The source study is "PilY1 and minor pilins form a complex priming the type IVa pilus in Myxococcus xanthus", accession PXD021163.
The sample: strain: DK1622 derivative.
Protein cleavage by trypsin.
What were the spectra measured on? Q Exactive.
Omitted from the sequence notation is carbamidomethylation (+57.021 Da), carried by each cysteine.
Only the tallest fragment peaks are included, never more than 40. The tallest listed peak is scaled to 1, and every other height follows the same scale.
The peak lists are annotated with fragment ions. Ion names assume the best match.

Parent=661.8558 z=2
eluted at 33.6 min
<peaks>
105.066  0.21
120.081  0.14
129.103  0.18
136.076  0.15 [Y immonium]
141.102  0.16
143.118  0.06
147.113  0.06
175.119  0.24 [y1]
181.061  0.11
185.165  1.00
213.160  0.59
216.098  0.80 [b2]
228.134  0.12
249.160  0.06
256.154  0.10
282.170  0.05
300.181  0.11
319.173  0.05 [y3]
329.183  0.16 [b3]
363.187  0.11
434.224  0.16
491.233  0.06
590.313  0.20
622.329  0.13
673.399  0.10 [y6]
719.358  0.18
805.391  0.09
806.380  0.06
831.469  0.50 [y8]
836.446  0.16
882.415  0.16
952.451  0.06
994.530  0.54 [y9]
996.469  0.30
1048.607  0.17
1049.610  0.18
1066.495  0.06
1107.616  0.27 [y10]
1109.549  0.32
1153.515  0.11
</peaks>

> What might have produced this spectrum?
SQLYGTLQISGR (prob. 95%)
Probably co-isolated: LVINYEGVASEK [z=2] - y1 147.11, b2 213.16, y3 363.19, y4 434.22, y6 590.31, y7 719.36, y8 882.42, y9 996.47, y10 1109.55